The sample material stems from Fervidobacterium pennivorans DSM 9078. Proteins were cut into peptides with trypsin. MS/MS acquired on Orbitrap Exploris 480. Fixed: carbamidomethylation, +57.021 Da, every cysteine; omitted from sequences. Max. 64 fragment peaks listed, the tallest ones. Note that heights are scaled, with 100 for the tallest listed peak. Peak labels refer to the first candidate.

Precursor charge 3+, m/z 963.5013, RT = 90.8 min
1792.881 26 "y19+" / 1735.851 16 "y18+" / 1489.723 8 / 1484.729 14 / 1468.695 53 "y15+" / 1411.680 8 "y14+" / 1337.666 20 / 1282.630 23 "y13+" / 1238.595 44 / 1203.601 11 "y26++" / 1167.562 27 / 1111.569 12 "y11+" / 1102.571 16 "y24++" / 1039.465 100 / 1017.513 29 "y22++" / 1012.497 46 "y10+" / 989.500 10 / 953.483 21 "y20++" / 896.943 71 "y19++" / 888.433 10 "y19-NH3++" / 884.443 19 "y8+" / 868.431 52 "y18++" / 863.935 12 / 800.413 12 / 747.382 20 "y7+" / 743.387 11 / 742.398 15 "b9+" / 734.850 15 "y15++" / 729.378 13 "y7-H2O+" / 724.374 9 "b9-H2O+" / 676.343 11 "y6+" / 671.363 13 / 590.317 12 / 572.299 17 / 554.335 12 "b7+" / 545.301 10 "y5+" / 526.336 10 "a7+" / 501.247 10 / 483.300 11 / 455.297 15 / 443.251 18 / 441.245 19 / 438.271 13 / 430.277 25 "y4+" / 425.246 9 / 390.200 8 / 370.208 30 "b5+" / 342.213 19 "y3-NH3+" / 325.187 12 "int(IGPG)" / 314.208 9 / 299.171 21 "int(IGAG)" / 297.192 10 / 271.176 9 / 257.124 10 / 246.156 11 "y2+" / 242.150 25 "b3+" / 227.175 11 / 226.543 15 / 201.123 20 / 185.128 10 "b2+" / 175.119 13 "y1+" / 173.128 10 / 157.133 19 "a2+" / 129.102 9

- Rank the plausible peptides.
  AIGAGLAMGIGAIGPGIGEGNVGAHAMDAIAR
Confidence: 99%
Lower-ranked matches: nothing close

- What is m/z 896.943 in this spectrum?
  Identity of m/z 896.943: y19++ - the last 19 residues (GPGIGEGNVGAHAMDAIAR), charge 2+.

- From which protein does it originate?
  ATP synthase subunit c (atpE, H9UB90), residues 22 to 53.